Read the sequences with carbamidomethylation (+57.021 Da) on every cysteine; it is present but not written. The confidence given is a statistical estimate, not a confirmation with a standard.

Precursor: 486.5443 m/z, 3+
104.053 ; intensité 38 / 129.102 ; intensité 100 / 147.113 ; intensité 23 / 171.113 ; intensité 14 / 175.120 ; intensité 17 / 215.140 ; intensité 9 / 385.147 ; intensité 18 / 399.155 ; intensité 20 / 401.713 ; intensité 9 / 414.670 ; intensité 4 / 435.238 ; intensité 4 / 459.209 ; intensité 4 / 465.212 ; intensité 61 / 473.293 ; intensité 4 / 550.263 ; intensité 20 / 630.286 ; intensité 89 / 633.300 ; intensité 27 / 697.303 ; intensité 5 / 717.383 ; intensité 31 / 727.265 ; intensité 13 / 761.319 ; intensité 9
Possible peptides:
#1 ERTGEGMM[Oxidation]DCKK (85%)
#2 anything else (15%)
PTMs: oxidation on M8
Theoretical neutral mass: 1456.6109 Da
Matched intensity: 73%
Backbone bonds with an ion: 5 of 11
Protein match: Elongation factor Ts (tsf, Q88MH9)
Protein's organism: Pseudomonas putida
Measured neutral mass: 1456.611 Da
Residues whose order the peaks leave open: E1-G6, C10-K11
Matched peaks: 129.102: y1-H2O | 630.286: b6 | 465.212: parent-CH4SO^3 | 104.053: immonium M | 633.300: y5-CH4SO | 147.113: y1 | 550.263: y4 | 761.319: b7 | 697.303: y5 | 435.238: y3 | 414.670: y6^2

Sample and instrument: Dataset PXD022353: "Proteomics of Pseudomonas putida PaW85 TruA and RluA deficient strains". Sample species: Pseudomonas putida KT2440. Digestion enzyme: trypsin. The data come from LTQ Orbitrap XL.